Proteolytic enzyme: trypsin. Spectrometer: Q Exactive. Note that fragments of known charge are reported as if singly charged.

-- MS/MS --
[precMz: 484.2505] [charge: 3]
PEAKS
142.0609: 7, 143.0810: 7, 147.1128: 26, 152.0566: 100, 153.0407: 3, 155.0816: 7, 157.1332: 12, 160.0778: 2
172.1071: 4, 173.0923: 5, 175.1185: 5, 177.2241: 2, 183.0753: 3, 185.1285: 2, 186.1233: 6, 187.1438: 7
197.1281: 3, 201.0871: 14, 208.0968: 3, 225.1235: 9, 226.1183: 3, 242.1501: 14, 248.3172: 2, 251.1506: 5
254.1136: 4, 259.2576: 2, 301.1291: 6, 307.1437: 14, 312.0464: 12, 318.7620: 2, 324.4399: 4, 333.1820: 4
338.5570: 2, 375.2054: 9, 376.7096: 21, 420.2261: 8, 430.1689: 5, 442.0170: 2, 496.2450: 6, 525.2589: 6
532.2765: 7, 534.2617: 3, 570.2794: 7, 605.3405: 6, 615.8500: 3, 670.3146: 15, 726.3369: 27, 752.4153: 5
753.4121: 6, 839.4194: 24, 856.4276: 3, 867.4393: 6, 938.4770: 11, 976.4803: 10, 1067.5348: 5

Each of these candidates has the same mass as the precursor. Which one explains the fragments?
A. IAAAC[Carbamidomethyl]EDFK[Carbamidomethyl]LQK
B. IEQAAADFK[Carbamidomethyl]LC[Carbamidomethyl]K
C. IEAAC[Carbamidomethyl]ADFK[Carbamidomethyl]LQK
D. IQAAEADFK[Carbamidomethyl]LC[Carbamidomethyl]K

Answer D: IQAAEADFK[Carbamidomethyl]LC[Carbamidomethyl]K.

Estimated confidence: probable
Explained peaks:
* 147.1128 = y1
* 376.7096 = y5++
* 242.1501 = b2
* 307.1437 = y2
* 938.4770 = y7
* 225.1235 = b2-NH3
* 420.2261 = y3
* 605.3405 = y4
* 867.4393 = y6
* 496.2450 = b5-NH3
* 525.2589 = y8-H2O++
* 752.4153 = y5
* 534.2617 = y8++